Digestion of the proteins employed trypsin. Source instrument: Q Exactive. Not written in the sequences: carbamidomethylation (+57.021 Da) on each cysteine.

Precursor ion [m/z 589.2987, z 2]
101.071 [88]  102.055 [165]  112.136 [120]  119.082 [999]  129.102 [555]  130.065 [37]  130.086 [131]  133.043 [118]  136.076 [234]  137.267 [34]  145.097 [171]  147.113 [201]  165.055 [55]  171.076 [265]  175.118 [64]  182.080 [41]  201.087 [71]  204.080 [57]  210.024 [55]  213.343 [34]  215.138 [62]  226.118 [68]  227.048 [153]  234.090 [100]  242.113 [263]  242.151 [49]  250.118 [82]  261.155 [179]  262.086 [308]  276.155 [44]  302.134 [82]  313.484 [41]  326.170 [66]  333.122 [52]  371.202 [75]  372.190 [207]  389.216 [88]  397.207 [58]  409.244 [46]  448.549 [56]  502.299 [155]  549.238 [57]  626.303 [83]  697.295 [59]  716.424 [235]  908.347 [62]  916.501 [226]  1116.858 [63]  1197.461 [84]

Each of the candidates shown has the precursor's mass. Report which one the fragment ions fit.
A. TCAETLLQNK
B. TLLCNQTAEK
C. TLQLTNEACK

TCAETLLQNK, listed as A. In terms of matched b and y ions, the counts are 8 for A, 3 for B and 2 for C.

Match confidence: 99%
Assigned peaks:
101.071 immonium Q
102.055 immonium E
129.102 y1-18
130.086 y1-17
133.043 immonium C(cam)
147.113 y1
234.090 a2
261.155 y2
262.086 b2
302.134 internal-AET
333.122 b3
371.202 y3-18
372.190 y3-17
389.216 y3
502.299 y4
716.424 y6
916.501 y8